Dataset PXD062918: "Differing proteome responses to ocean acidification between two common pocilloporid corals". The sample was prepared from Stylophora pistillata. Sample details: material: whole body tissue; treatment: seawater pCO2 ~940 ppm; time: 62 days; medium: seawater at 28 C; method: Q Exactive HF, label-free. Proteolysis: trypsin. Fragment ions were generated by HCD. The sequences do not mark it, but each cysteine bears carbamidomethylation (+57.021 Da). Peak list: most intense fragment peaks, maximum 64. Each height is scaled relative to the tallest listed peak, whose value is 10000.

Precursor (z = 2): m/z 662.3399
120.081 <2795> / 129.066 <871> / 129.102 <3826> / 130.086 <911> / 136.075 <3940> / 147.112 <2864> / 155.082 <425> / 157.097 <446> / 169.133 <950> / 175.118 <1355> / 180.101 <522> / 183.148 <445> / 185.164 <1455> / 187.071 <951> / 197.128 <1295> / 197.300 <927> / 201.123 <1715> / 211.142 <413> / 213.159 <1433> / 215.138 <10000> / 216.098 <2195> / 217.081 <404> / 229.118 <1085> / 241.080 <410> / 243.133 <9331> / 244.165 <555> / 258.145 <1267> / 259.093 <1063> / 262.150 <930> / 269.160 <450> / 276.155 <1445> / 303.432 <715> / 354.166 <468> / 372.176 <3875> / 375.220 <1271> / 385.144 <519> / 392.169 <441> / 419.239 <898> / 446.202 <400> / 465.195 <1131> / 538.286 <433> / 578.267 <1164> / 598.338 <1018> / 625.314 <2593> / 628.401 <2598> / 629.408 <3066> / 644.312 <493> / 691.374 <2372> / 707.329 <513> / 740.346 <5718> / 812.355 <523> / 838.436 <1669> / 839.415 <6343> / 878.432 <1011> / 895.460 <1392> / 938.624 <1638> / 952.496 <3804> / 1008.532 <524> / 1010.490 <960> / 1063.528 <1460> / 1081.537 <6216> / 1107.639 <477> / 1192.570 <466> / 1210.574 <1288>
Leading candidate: LEELVDSYVEK
Conf.: favoured
Not ruled out: IEELVDSYVEK - outside chance
Measured neutral mass: 1322.665 Da
Peak assignments, taking the likeliest candidate: 129.10 [y1-H2O]; 130.09 [y1-NH3]; 136.08 [imm. Y]; 147.11 [y1]; 185.16 [int. LV-CO]; 201.12 [int. VE-CO]; 213.16 [int. LV]; 215.14 [a2]; 229.12 [int. VE]; 241.08 [int. EE-H2O]; 243.13 [b2]; 258.15 [y2-H2O]; 259.09 [int. EE]; 276.16 [y2]; 354.17 [b3-H2O]; 372.18 [b3]; 375.22 [y3]; 465.20 [int. VDSY]; 538.29 [y4]; 625.31 [y5]; 740.35 [y6]; 839.42 [y7]; 952.50 [y8]; 1063.53 [y9-H2O]; 1081.54 [y9]; 1192.57 [y10-H2O]; 1210.57 [y10]